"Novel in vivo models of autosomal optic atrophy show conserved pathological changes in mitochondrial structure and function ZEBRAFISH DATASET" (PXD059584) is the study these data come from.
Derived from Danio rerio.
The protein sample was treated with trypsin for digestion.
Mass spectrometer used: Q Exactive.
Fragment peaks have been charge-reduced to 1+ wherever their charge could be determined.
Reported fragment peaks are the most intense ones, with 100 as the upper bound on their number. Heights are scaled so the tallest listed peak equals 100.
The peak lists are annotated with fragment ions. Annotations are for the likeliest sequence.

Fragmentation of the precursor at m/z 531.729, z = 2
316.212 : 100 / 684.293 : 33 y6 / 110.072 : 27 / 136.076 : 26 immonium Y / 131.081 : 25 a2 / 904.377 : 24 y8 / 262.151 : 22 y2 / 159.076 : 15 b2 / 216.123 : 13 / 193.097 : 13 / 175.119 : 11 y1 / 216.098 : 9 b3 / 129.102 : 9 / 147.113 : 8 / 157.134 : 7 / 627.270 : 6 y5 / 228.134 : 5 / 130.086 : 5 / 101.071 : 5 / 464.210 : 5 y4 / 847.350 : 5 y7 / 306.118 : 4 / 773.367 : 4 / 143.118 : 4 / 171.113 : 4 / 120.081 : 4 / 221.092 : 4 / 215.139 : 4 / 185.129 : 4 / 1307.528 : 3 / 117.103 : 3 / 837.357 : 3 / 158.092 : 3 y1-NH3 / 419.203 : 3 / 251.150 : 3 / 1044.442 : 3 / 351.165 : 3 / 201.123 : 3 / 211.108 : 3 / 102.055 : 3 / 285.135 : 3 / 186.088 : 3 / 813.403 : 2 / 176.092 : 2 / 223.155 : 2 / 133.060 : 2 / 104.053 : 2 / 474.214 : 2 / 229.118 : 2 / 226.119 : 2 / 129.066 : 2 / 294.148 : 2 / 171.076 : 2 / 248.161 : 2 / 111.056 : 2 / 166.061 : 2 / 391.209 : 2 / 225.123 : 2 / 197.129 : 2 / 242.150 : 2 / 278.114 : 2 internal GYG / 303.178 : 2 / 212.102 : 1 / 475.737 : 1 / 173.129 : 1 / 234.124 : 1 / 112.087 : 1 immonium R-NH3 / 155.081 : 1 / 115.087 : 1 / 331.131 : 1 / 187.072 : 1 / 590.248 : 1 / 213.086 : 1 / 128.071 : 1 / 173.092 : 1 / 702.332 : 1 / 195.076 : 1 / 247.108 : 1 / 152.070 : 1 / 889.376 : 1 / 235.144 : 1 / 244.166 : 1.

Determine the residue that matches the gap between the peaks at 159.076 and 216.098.
Spacing 57.022 -> glycine (G), residue mass 57.021.

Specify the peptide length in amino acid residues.
Residue count: 10.

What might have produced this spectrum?
SAGYGYSDSR
Assignment confidence: confident